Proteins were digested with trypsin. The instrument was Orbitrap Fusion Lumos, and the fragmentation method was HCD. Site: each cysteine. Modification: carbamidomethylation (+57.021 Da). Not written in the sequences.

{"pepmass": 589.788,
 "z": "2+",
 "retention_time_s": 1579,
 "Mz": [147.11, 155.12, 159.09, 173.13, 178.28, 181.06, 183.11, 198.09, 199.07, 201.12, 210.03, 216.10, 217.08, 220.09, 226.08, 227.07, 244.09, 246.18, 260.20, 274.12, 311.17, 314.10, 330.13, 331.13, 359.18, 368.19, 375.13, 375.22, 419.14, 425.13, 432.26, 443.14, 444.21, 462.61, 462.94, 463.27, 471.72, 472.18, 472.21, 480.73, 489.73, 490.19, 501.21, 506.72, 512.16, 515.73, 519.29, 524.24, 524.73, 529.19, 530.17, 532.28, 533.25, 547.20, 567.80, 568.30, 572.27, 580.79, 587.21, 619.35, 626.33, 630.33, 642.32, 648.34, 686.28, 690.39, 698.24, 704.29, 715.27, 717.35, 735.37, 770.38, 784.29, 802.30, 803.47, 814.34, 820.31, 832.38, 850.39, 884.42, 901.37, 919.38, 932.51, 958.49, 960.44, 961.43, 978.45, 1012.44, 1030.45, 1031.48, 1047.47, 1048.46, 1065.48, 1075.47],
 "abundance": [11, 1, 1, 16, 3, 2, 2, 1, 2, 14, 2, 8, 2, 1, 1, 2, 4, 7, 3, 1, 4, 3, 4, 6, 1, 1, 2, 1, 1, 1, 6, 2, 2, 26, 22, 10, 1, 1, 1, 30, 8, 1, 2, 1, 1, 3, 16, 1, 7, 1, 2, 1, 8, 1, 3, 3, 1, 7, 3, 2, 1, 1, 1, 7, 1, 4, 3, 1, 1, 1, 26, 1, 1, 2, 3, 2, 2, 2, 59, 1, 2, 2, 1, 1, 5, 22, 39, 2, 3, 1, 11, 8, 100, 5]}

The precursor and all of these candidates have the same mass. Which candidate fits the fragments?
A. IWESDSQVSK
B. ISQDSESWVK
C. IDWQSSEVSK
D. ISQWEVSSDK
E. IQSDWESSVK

ISQDSESWVK, labeled B. The number of matched b and y ions is 3 for A, 14 for B, 3 for C, 7 for D and 8 for E.

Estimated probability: 0.99
What each peak is:
y9+	1065.48
y7+	850.39
y8+	978.45
y8-H2O++	480.73
y6+	735.37
y8-NH3+	961.43
y4+	519.29
a2+	173.13
b2+	201.12
y9-H2O+	1047.47
y1+	147.11
int. SQ	216.10
y8++	489.73
y9-NH3+	1048.46
y9++	533.25
precursor-H2O++	580.79
y9-NH3++	524.73
y2+	246.18
y5+	648.34
y3+	432.26
int. SQD	331.13
y8-H2O+	960.44
b3-H2O+	311.17
int. QD	244.09
y7-H2O+	832.38
int. SE-H2O	199.07
b4+	444.21
b2-H2O+	183.11
int. SE	217.08
y9-H2O++	524.24
int. SW	274.12
Imm-W	159.09
int. SQ-H2O	198.09
int. SESW	490.19
int. DSES	419.14
y6++	368.19
y6-H2O++	359.18
y6-H2O+	717.35